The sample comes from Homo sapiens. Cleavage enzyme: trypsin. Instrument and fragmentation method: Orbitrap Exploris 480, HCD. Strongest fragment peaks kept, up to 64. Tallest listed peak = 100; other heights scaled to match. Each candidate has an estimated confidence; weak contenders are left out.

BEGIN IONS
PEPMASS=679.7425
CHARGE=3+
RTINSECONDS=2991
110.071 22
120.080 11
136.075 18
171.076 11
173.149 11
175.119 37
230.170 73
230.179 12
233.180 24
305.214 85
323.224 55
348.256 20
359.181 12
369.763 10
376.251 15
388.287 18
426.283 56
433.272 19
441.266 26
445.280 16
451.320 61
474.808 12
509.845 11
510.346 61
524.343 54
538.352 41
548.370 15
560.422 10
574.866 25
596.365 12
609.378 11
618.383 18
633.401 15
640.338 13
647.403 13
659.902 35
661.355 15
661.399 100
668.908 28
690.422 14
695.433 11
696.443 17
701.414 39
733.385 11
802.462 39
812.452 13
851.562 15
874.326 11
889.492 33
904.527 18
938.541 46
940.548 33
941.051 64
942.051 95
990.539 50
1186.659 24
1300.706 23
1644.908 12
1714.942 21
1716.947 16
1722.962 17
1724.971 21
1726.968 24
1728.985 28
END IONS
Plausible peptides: {"[TMTpro]-K[TMTpro]NPVTSTYSK[TMTpro]": "99%"}
Modifications: a TMTpro tag on the N-terminus, a TMTpro tag on K1 and a TMTpro tag on K10
Theoretical neutral mass: 2036.2088 Da
Mass error: -1.5 ppm
Bonds covered: 9 of 9
Organism: Homo sapiens
Neutral mass: 2036.206 Da
Stretches of unproven order: none
Annotated peaks:
136.08,immonium Y
305.21,cleaved tag
426.28,b2++
451.32,y1
474.81,b3++
524.34,b4++
538.35,y2
574.87,b5++
609.38,b6-H2O++
618.38,b6++
659.90,b7-H2O++
668.91,b7++
701.41,y3
802.46,y4
851.56,b2
889.49,y5
990.54,y6
1186.66,y8
1300.71,y9